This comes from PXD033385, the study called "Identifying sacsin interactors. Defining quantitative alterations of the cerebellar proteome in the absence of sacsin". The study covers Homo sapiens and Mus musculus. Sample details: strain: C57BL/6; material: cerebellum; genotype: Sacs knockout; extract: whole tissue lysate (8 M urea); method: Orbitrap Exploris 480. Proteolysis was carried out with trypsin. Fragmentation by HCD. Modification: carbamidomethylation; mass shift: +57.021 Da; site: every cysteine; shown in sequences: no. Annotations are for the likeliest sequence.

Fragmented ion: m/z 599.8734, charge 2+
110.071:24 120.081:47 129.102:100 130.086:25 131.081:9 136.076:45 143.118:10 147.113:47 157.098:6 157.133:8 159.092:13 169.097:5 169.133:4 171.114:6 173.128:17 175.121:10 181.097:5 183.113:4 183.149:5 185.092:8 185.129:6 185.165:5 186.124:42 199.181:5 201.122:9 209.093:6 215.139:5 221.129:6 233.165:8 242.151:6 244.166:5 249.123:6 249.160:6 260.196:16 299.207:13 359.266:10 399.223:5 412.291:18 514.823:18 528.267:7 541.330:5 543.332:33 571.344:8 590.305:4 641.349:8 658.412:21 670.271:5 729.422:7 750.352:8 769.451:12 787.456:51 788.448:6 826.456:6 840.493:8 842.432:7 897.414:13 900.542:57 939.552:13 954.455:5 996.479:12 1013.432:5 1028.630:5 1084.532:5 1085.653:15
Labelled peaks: 129.102 y1-H2O, 900.542 y8, 787.456 y7, 147.113 y1, 186.124 int. GK, 543.332 y10(2+), 130.086 y1-NH3, 658.412 y6, 514.823 y9(2+), 412.291 b4, 260.196 y2, 1085.653 y10, 939.552 b9, 299.207 b3, 769.451 y7-H2O, 359.266 y3, 143.118 a2, 840.493 b8, 171.114 b2, 1028.630 y9, 541.330 b5, 399.223 int. GLEV
Proposed peptide: IGKIEGLEVLK
Reliability: confident, 99%
Also possible: none
Chemical formula: C55H99N13O16
Calculated monoisotopic mass: 1197.7333 Da
Error: -0.9 ppm
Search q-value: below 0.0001
Protein match: Protein phosphatase 1 regulatory subunit 7 (Ppp1r7, Q3UM45)
Location: 89-99
Stretches of unproven order: G6-E8